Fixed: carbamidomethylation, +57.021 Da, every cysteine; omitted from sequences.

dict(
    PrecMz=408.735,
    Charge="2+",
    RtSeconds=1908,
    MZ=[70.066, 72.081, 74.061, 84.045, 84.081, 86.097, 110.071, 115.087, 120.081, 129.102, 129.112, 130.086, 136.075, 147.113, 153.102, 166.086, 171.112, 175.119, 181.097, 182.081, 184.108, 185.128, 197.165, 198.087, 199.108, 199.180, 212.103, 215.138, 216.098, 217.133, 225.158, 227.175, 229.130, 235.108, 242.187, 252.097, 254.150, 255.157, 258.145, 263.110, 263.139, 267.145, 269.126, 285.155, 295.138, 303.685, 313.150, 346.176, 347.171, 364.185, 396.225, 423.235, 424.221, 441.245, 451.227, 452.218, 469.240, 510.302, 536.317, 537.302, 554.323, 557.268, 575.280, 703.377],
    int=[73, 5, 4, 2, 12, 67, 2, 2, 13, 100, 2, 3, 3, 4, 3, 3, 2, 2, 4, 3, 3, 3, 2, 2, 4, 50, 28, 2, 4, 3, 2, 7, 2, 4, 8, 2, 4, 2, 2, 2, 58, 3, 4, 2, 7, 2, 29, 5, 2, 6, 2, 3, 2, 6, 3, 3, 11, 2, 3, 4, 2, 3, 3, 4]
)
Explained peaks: y1 +F = 166.086; y2 +P = 263.139; y3 +T = 364.185; y5 +PN = 575.280; y6 +K = 703.377; b2 +LK = 242.187; b5 +PNT = 554.323; y3-H2O = 346.176; y5-H2O = 557.268; b2-NH3 = 225.158; b5-H2O = 536.317; b5-NH3 = 537.302; internal TP-CO = 171.112; internal TP-H2O = 181.097; internal PN-CO = 184.108; internal NT-H2O = 198.087; internal TP = 199.108; internal PN = 212.103; internal NT = 216.098; internal PNT-H2O = 295.138; internal PNT = 313.150; internal KPNT = 441.245; immonium P = 70.066; immonium T = 74.061; immonium K-NH3 = 84.081; immonium L/I = 86.097; immonium F = 120.081
Peptide matches: {"LKPNTPF": "fairly high"}
Formula: C39H61N9O10; Theoretical neutral mass: 815.4541 Da; Intensity explained: 58%; Source protein: Protein-glutamine gamma-glutamyltransferase E (TGM3, Q08188); Residues: 460-466; Species: Homo sapiens; Order not fixed by the main ion series: P3-N4

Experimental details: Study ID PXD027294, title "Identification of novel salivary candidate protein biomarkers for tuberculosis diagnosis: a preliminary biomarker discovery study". The analysed material came from Homo sapiens. Salivary proteins methanol/chloroform precipitated, FASP trypsin digestion, C18 desalting; nanoLC C18 (60 min 6-40% acetonitrile gradient) on Q Exactive Orbitrap, top-10 data-dependent acquisition, positive mode. Sample conditions: material: saliva. Protease: trypsin. Fragment spectra were generated by HCD and measured on Q Exactive.